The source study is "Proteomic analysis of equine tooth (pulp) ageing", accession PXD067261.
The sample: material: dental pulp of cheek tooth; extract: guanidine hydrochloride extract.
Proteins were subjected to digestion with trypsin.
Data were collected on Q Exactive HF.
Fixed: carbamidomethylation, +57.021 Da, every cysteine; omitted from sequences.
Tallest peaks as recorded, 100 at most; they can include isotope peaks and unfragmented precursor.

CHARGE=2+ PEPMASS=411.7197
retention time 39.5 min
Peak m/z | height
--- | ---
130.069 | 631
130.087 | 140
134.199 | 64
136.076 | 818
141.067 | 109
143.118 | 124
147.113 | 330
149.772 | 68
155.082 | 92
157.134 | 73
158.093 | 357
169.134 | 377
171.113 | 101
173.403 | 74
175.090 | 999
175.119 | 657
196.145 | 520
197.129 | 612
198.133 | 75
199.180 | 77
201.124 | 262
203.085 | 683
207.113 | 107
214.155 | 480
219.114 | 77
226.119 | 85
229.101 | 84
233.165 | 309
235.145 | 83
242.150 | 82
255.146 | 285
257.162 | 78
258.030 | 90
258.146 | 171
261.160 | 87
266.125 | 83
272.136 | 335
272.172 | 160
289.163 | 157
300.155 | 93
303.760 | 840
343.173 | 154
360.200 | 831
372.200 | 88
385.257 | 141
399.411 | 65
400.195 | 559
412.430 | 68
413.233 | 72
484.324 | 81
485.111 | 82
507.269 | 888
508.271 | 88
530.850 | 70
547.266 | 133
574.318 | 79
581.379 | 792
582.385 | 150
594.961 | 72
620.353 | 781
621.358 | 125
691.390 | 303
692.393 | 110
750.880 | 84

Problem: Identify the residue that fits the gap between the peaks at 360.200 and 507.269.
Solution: The residue mass of phenylalanine (F) is 147.068, which matches the gap of 147.069.

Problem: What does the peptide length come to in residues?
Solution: 8 residues long.

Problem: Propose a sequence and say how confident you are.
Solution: MALFAGGR
Confidence: 0.99

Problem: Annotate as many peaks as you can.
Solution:
y1-NH3	158.09
a2	175.09
y1	175.12
b2	203.09
y3-NH3	272.14
y3	289.16
y4-NH3	343.17
y4	360.20
y5	507.27
y5 M+1	508.27
y6	620.35
y6 M+1	621.36
y7	691.39
y7 M+1	692.39